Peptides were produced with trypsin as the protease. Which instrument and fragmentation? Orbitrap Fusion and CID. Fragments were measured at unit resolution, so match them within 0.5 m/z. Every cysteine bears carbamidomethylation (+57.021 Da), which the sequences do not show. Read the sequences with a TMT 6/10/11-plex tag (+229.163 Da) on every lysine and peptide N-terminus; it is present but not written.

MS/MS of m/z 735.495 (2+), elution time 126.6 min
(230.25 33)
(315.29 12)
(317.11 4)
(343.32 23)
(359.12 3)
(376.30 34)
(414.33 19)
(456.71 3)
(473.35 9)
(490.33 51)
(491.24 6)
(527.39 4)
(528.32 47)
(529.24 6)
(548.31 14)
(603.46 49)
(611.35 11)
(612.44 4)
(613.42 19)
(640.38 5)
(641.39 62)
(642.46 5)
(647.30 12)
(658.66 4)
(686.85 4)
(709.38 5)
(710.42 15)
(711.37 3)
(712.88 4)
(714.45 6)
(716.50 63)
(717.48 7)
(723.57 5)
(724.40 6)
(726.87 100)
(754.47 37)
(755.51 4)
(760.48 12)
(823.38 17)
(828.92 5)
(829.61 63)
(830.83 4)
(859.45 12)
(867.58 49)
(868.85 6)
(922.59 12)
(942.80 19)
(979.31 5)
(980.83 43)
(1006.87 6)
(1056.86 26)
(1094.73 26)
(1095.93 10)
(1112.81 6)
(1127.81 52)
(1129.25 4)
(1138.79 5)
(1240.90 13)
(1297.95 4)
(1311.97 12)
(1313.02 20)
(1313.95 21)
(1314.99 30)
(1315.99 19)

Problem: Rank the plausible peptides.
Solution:
1. IANIILINK: confident

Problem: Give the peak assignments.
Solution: 315.29: a1+ | 343.32: b1+ | 376.30: y1+ | 414.33: b2+ | 473.35: y2-NH3+ | 490.33: y2+ | 491.24: y2+ isotope | 528.32: b3+ | 529.24: b3+ isotope | 603.46: y3+ | 613.42: a4+ | 641.39: b4+ | 642.46: b4+ isotope | 716.50: y4+ | 717.48: y4+ isotope | 726.87: precursor-H2O++ | 754.47: b5+ | 755.51: b5+ isotope | 829.61: y5+ | 867.58: b6+ | 942.80: y6+ | 980.83: b7+ | 1056.86: y7+ | 1094.73: b8+ | 1127.81: y8+

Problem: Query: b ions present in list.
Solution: b1, b2, b3, b4, b5, b6, b7 and b8.